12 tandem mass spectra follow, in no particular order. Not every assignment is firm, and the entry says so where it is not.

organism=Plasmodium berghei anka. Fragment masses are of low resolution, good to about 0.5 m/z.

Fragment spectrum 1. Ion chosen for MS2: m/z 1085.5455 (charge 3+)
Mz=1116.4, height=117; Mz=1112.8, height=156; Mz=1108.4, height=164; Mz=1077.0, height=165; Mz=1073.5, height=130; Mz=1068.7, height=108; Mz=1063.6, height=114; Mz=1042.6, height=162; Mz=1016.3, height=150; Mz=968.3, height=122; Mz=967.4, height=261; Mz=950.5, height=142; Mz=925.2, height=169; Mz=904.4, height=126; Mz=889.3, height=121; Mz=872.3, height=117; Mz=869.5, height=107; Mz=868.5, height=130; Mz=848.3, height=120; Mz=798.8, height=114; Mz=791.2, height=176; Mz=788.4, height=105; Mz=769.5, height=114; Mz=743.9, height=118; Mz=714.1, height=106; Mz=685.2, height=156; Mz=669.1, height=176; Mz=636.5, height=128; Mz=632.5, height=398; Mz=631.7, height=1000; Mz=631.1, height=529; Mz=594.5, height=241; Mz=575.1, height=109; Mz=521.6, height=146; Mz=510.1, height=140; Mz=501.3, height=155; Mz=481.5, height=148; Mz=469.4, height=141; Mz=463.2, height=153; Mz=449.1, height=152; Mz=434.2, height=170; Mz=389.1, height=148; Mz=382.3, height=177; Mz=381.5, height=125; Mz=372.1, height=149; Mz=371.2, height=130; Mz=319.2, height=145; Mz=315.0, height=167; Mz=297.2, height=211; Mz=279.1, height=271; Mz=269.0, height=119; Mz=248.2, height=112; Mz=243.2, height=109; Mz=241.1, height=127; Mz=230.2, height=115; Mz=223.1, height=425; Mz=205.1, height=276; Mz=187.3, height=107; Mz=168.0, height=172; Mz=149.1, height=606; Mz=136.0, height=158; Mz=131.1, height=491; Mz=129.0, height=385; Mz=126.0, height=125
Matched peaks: none
Matches: unknown

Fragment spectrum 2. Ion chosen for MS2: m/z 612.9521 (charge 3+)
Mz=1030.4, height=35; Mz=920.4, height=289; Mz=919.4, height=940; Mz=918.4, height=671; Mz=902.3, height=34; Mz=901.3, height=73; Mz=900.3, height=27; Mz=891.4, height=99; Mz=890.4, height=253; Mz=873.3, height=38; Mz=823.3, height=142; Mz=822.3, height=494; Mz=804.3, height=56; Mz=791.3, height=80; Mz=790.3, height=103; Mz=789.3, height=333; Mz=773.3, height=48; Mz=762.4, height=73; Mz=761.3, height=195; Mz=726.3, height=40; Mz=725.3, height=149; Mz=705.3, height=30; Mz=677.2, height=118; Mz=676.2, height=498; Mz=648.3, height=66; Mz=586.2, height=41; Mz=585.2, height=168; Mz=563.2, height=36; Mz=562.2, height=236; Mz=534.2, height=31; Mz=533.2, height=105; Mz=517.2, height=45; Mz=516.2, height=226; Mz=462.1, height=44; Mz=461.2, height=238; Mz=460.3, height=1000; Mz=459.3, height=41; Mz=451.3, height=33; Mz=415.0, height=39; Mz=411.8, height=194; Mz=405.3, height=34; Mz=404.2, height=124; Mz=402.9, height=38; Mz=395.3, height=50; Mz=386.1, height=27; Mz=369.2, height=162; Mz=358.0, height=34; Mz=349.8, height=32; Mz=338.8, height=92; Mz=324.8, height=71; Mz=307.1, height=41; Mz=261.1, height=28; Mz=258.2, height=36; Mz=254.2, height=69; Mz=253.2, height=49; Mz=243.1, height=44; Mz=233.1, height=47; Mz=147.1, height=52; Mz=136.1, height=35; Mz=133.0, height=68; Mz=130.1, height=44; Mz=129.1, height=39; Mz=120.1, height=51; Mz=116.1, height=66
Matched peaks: none
Matches: unidentified

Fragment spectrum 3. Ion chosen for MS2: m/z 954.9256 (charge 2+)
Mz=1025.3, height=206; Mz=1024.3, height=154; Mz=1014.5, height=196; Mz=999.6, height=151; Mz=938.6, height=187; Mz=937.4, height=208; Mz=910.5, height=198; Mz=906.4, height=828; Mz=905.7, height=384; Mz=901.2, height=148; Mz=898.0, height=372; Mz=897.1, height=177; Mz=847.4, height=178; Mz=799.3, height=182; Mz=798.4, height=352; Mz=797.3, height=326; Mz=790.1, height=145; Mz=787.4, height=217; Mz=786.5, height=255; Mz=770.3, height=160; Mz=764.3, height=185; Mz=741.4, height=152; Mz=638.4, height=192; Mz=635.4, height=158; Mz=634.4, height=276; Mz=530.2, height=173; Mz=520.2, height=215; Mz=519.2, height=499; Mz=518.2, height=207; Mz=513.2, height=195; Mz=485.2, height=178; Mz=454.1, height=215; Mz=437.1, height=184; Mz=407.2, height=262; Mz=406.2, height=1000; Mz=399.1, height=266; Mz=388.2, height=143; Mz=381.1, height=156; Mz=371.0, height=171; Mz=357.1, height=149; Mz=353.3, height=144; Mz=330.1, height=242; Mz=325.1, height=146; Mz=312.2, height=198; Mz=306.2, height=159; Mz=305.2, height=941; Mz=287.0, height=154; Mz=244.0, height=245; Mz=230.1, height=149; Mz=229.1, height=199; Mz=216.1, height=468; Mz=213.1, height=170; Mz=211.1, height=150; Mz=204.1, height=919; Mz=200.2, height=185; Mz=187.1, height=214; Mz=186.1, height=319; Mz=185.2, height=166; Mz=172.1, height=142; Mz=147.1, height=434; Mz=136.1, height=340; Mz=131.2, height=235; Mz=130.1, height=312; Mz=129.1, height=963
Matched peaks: y1-H2O+ (129.1), Imm-Y (136.1), y1+ (147.1), y2-H2O+ (186.1), y2+ (204.1), b2+ (216.1), y3+ (305.2), b3-H2O+ (312.2), b3+ (330.1), y4-H2O+ (388.2), b4-H3PO4+ (399.1), y4+ (406.2), y4+ isotope (407.2), y5+ (519.2), y5+ isotope (520.2), b5-H3PO4+ (530.2), y6+ (634.4), y7+ (797.3), y14-H3PO4++ (798.4), y14++ (847.4), precursor-H3PO4++ (905.7), y8+ (910.5), b9-H3PO4+ (1014.5)
Matches:
  TNNS(ph)MKENLYDITTGK - confident, 99%

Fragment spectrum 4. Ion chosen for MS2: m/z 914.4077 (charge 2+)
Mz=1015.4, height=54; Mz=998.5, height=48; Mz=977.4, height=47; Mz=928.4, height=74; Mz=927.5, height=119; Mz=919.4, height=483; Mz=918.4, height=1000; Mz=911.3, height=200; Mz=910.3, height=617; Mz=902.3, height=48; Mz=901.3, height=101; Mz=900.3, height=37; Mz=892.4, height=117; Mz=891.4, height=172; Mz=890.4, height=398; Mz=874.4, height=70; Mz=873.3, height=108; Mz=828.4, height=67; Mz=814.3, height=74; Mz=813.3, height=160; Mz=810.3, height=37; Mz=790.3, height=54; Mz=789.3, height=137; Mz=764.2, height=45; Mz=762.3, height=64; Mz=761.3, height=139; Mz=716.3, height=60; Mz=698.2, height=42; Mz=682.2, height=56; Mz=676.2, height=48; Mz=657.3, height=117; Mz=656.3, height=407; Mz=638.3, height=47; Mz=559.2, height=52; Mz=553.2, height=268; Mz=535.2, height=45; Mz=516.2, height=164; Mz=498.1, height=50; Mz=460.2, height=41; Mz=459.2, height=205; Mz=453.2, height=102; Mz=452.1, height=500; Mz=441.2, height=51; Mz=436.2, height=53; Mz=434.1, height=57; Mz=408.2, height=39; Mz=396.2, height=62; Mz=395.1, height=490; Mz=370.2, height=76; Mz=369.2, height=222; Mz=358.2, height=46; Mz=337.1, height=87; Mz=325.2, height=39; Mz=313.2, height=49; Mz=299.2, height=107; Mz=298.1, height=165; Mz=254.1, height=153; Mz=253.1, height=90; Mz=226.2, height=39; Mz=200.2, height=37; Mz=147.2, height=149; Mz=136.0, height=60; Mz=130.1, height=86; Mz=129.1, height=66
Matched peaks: none
Matches: no confident match

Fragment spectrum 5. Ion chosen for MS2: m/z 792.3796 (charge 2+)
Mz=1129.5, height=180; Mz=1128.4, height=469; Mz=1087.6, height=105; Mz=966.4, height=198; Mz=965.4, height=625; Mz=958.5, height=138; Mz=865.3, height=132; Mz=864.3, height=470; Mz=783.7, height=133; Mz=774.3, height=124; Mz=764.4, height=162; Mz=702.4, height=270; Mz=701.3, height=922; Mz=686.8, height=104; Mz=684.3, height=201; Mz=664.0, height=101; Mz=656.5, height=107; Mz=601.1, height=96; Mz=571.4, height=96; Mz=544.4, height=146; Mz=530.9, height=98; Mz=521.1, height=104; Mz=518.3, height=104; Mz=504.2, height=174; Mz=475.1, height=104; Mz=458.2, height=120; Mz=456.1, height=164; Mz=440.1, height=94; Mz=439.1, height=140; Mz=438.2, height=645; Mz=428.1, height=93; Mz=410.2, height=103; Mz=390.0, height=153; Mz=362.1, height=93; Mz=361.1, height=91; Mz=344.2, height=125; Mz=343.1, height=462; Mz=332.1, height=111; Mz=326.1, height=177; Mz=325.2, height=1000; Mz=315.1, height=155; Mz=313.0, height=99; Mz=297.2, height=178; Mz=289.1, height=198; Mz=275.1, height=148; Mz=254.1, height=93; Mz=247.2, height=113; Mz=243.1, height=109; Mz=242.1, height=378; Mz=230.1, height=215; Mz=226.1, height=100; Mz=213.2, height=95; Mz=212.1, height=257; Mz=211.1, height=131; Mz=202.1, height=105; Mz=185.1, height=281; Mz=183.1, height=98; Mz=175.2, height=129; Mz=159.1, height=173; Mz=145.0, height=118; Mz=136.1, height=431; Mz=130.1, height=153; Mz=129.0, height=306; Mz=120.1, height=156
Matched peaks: none
Matches: no peptide assigned

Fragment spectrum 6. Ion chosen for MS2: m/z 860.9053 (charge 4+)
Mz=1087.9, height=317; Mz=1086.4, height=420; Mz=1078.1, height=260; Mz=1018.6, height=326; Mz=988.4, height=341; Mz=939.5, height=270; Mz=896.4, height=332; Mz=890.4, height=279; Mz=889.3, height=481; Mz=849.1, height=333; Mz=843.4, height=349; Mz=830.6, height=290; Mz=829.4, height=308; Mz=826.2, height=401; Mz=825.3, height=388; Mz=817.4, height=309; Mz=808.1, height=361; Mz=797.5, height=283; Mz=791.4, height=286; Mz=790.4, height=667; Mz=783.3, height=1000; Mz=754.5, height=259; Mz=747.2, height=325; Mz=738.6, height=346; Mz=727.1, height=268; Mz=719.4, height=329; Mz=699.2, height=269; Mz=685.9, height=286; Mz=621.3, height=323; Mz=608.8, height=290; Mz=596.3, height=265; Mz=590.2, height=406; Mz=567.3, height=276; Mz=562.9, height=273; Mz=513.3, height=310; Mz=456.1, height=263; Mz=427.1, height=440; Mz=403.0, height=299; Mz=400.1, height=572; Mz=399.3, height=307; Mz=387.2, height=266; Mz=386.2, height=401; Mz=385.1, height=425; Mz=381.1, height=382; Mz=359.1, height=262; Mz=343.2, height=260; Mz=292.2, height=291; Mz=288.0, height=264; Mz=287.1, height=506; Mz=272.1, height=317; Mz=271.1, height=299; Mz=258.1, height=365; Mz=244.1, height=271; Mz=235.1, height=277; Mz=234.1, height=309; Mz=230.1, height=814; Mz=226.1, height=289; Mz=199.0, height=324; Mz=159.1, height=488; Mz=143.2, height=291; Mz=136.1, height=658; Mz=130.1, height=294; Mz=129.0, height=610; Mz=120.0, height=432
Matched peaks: none
Matches: no reliable match

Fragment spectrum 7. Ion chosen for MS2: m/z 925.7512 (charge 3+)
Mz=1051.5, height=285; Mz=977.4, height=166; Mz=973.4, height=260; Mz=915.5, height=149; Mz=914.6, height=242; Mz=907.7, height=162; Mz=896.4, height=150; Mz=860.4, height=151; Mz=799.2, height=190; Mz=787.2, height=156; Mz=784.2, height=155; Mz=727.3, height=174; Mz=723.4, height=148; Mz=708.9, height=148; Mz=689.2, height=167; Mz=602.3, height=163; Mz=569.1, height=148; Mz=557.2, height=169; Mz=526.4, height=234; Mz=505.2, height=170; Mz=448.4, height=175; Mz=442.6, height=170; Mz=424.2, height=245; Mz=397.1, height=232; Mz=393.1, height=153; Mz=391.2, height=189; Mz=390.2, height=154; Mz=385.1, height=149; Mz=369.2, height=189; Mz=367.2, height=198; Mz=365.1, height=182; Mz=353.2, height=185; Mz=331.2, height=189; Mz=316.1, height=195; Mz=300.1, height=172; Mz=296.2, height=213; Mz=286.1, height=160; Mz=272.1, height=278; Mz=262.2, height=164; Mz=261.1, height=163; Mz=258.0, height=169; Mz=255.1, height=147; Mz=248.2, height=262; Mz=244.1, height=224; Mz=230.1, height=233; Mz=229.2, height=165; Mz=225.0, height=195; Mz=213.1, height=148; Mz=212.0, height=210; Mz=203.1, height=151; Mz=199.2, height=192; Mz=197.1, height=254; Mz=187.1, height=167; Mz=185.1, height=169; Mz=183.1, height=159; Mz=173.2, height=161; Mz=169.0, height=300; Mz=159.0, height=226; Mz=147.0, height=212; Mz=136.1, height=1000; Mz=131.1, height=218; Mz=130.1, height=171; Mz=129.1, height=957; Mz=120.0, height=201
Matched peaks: none
Matches: none found

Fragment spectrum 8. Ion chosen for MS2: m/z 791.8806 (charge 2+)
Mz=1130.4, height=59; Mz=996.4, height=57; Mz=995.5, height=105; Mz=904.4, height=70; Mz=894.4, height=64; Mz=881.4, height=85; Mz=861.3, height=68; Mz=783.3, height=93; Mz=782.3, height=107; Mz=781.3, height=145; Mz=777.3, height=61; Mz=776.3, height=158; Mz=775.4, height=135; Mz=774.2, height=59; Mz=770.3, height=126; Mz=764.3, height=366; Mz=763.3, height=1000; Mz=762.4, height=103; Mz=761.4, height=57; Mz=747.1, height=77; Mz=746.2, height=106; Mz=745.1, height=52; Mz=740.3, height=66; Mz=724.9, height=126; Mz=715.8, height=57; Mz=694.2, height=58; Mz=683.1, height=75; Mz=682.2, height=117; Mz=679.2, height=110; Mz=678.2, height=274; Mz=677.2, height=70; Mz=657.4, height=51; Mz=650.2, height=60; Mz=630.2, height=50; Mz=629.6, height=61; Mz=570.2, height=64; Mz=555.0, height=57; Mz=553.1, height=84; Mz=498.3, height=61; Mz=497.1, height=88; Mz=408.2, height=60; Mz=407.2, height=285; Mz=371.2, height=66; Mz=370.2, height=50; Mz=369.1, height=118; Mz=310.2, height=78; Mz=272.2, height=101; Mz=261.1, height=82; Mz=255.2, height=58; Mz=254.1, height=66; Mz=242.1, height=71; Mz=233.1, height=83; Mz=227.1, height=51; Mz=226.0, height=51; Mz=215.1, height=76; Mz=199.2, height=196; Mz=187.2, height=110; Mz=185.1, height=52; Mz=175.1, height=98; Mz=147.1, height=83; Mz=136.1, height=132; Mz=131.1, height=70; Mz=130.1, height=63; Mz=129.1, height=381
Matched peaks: y1-H2O+ (129.1), Imm-Y (136.1), y1+ (147.1), a2+ (199.2), y2+ (310.2), y3+ (407.2), y3+ isotope (408.2), y4-NH3+ (553.1), y4+ (570.2), y5+ (657.4), b7-H2O+ (761.4), b7-NH3+ (762.4), y7+ (861.3), b9-H2O+ (995.5), y10-H3PO4+ (1130.4)
Matches:
  IIKS(ph)AEGFSYPYK - confident, 98%

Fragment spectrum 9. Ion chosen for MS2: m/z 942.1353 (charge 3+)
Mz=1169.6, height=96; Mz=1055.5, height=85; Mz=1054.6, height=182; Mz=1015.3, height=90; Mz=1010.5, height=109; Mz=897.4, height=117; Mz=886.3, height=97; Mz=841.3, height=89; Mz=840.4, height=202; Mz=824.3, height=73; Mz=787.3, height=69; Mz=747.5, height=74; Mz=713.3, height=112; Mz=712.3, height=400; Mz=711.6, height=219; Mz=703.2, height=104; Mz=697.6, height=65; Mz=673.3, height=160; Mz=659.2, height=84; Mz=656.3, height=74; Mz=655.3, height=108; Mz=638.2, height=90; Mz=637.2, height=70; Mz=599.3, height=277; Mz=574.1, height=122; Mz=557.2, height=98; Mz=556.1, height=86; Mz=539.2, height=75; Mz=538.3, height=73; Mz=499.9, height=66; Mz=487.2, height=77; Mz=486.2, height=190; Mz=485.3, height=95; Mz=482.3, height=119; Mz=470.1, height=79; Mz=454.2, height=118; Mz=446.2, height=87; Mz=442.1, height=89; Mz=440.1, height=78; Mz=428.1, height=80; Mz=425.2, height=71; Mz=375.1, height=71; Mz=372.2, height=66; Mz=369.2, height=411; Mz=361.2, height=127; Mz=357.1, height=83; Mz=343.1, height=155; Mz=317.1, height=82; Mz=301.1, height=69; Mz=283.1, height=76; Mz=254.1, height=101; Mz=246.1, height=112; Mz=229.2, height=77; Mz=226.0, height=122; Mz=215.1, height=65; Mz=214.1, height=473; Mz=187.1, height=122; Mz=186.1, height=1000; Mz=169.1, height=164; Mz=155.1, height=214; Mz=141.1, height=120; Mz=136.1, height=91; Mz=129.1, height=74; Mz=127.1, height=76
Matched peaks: none
Matches: no peptide assigned

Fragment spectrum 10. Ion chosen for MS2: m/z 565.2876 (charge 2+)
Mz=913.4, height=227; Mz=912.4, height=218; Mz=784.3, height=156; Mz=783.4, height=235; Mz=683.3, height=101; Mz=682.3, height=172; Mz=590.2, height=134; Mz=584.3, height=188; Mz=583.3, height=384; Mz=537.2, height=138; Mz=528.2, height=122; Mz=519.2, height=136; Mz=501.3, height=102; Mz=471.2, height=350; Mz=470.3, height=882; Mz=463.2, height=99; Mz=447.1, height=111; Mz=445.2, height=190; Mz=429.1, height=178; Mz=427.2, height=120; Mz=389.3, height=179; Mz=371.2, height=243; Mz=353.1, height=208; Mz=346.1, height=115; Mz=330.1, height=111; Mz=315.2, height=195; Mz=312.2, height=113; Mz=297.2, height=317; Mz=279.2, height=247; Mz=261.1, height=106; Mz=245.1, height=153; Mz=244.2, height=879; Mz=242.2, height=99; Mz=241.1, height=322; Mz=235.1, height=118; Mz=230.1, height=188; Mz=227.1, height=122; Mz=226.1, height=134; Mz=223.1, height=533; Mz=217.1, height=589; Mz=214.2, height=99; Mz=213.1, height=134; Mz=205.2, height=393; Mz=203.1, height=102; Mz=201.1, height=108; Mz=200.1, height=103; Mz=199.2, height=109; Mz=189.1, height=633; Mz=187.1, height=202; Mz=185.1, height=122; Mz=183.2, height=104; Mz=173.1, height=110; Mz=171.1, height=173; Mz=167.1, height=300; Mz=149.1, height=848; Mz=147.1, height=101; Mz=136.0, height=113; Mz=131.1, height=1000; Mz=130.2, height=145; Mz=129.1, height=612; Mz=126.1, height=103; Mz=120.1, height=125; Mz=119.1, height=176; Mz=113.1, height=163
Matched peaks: none
Matches: none found

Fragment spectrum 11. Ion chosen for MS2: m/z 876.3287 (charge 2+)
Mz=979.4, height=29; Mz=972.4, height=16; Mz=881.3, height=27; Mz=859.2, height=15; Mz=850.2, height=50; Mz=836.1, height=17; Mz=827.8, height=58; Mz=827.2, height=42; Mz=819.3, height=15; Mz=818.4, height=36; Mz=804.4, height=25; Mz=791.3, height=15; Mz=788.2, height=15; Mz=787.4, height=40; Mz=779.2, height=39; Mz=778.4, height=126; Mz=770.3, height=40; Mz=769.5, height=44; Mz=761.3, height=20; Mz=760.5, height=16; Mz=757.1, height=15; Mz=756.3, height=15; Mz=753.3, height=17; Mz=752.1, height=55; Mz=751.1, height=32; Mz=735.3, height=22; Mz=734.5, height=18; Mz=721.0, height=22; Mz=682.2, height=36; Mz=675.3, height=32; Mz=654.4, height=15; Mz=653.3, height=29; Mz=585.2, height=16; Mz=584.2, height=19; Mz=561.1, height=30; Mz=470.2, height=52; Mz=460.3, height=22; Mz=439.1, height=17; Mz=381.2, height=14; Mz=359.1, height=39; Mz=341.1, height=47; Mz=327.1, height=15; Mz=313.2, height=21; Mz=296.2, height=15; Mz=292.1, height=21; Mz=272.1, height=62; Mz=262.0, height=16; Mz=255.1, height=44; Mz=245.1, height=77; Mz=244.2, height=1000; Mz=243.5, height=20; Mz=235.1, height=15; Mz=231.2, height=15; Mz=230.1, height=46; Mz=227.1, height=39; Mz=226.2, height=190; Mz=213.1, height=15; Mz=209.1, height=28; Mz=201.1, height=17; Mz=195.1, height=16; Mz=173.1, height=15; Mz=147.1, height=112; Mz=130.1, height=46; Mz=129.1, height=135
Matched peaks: y1-H2O+ (129.1), y1+ (147.1), y2-H2O+ (226.2), y2+ (244.2), b2-NH3+ (255.1), b2+ (272.1), y3+ (359.1), y4+ (460.3), b4-H3PO4+ (470.2), y5+ (561.1), b5-H3PO4+ (584.2), y6+ (675.3), b5+ (682.2), b6-H3PO4+ (751.1), y7-NH3+ (787.4), y7+ (804.4), b7-H3PO4+ (850.2), y9-H3PO4+ (972.4), b8-H3PO4+ (979.4)
Matches:
  DRS(ph)ENS(ph)VENTTDPK - confident, 99%

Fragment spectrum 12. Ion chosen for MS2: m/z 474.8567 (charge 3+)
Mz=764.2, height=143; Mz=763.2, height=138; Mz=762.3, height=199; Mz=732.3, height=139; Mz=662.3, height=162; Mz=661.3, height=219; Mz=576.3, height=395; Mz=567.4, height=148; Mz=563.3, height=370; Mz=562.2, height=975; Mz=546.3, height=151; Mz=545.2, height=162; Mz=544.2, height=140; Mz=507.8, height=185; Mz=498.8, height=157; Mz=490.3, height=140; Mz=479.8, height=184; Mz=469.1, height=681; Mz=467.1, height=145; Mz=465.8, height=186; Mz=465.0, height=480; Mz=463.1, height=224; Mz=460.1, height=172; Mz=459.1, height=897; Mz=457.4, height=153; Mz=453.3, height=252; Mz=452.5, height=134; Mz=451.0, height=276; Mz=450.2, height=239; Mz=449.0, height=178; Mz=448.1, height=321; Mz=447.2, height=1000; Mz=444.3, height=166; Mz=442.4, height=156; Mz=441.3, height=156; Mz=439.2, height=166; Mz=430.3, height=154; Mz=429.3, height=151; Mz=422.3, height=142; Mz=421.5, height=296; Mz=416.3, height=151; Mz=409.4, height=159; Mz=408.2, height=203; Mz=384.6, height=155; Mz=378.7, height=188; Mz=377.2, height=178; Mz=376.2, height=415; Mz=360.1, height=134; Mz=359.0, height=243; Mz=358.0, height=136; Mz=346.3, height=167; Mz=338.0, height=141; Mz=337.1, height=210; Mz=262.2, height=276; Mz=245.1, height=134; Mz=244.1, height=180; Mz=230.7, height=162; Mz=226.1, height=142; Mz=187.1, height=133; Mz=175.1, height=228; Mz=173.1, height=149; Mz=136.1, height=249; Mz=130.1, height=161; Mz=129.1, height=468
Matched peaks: y1-H2O+ (129.1), b3-H3PO4++ (175.1), y2+ (262.2), precursor-H3PO4+++ (442.4), b3+ (447.2), b3+ isotope (448.1), b7++ (459.1), b4-H3PO4+ (463.1), precursor-H2O+++ (469.1), b5-H3PO4+ (576.3)
Matches:
  HT(ph)QNINQ(deam)EN(deam)DK - doubtful, 25%
  HT(ph)QNIN(deam)QEN(deam)DK - doubtful, 25%
  HT(ph)QN(deam)INQEN(deam)DK - doubtful, 10%
  HT(ph)Q(deam)NINQEN(deam)DK - doubtful, 10%
The fragments leave the site open.